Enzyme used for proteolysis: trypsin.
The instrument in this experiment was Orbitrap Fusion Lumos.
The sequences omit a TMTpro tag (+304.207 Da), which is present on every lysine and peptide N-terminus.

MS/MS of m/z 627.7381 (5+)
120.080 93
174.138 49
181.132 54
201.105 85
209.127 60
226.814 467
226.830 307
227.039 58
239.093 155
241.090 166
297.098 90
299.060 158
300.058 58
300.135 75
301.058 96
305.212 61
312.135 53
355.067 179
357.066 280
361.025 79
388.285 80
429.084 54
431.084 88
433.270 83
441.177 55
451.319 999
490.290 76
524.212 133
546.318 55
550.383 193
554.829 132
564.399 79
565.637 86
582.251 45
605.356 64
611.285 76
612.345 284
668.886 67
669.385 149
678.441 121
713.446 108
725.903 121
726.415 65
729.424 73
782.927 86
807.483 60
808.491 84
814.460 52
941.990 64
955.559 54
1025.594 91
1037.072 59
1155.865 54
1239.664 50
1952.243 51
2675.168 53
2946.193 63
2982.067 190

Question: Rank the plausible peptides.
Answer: {"QGEGKDLNNESTPMAFENIK": 0.99}

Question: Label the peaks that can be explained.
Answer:
- 451.32: y1
- 564.40: y2
- 678.44: y3
- 807.48: y4
- 1025.59: y6
- 433.27: b1
- 490.29: b2
- 554.83: b5²⁺
- 612.35: b6²⁺
- 668.89: b7²⁺
- 725.90: b8²⁺
- 782.93: b9²⁺
- 546.32: b5-NH3²⁺
- 300.14: int PMA
- 605.36: int GKD
- 120.08: imm(F)
- 305.21: intact tag

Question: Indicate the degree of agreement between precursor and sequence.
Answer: The calculated value is m/z 627.7380, and the resulting error is +0.2 ppm.

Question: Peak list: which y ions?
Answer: y1, y2, y3, y4 and y6.

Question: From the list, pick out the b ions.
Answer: b1, b2, b5, b6, b7, b8 and b9.